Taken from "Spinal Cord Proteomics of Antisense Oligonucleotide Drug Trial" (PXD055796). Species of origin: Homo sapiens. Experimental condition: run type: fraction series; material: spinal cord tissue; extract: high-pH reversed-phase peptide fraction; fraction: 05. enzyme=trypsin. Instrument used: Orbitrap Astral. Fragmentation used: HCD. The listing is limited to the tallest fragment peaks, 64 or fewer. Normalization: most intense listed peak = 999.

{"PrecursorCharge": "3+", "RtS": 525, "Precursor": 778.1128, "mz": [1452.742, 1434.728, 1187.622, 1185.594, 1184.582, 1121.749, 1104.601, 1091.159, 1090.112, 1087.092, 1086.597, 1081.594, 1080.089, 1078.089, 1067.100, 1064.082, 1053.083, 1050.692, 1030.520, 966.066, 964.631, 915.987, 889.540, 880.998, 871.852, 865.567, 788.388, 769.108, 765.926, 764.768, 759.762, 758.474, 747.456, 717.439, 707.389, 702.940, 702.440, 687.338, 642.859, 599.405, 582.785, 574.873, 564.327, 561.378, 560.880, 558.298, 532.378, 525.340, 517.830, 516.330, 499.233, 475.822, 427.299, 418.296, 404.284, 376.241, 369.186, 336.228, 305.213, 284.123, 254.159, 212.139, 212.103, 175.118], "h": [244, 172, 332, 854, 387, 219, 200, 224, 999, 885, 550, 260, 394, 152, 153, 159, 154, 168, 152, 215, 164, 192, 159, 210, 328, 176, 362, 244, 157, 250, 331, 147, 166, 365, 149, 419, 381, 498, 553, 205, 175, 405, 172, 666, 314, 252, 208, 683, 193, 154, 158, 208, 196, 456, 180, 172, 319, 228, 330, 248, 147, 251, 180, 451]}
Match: [TMTpro]-LPRPLPAVPGELTEATPNR, 99%
PTMs: a TMTpro tag on the N-terminus
Molecular formula: C98[13C]7H175N27[15N]2O30
Theoretical neutral mass: 2331.3235 Da
Precursor error: -3.0 ppm
Share of listed intensity explained: 28%
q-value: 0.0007
Stretches of unproven order: P2-R3, P4-A7, P9-G10, E11-L12, A15-N18
Labelled peaks: 175.118 is y1; 284.123 is internal PGE; 305.213 is tag ion; 336.228 is b3 2+; 369.186 is y3-NH3; 376.241 is b4-NH3 2+; 418.296 is b1; 516.330 is b7-H2O 2+; 525.340 is b7 2+; 558.298 is y5; 574.873 is b8 2+; 687.338 is y6; 788.388 is y7; 1030.520 is y9; 1184.582 is y11; 1434.728 is y14-NH3